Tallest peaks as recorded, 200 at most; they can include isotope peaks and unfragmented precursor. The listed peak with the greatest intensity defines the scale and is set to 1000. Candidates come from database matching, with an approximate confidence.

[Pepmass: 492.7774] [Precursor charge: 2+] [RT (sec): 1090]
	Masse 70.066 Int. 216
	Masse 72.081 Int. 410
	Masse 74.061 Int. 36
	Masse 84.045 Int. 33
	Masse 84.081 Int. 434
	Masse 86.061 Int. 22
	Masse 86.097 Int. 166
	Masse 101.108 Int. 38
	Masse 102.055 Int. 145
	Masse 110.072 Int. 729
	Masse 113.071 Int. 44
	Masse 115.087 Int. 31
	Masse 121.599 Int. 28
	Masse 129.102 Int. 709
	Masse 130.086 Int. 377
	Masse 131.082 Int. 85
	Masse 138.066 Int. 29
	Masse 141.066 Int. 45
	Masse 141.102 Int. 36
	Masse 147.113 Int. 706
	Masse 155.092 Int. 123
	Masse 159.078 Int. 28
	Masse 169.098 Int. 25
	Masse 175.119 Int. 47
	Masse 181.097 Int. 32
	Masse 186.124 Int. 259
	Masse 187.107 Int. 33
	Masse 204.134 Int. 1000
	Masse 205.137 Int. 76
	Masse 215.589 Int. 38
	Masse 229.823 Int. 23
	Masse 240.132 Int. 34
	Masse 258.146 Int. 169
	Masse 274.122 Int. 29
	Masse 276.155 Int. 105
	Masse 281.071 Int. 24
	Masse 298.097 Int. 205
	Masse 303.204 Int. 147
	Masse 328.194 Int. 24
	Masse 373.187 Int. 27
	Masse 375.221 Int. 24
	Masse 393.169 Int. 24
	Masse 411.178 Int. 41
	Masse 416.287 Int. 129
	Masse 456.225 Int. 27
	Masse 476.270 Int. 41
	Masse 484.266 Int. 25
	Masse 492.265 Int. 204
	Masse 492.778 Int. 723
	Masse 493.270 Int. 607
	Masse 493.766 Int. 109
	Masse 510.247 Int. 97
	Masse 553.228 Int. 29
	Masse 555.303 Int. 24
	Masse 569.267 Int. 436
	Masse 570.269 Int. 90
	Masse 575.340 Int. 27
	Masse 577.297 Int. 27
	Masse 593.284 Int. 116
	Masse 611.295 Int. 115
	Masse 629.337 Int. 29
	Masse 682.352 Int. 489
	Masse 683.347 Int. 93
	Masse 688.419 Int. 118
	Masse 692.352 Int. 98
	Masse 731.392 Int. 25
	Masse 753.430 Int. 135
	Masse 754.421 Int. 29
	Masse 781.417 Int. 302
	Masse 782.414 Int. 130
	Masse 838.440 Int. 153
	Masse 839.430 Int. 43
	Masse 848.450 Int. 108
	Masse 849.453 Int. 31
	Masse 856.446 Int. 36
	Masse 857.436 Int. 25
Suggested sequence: PRAEDLVGK, very strong, 99%
Calculated monoisotopic mass: 983.5400 Da | Share of listed intensity explained: 64% | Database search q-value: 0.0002 | Cleavage: one end was not made by the enzyme | Order not fixed by the main ion series: P1-R2, A3-D5
Identified fragments: y2 (204.13); precursor++ (492.78); y1-H2O (129.10); y1 (147.11); b6 (682.35); b5 (569.27); immonium K-NH3 (84.08); immonium V (72.08); y1-NH3 (130.09); b7 (781.42); y2-H2O (186.12); immonium P (70.07); immonium L/I (86.10); b8 (838.44); y3 (303.20); immonium E (102.06); a7 (753.43); b7 M+1 (782.41); y4 (416.29); b5 M+1 (570.27); y2 M+1 (205.14); immonium K (101.11); immonium E-H2O (84.05); y2-NH3 (187.11); y7 (731.39); precursor-NH3++ (484.27)

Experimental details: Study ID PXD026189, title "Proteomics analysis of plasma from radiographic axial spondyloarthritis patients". The sample derives from Homo sapiens. Plasma proteomics of biologic-naive axial spondyloarthritis patients before and during treatment with the TNF inhibitor adalimumab, sampled at baseline, day 3-5, week 2 and week 14. Patients were classified as responders or non-responders by ASAS20 at week 14 to find markers of treatment effect and response. Conditions of this sample: material: depleted plasma; time: baseline; treatment: none (pre-treatment); clinical group: axial spondyloarthritis, non-responder. Digestion of the proteins employed trypsin. MS instrument: Q Exactive HF.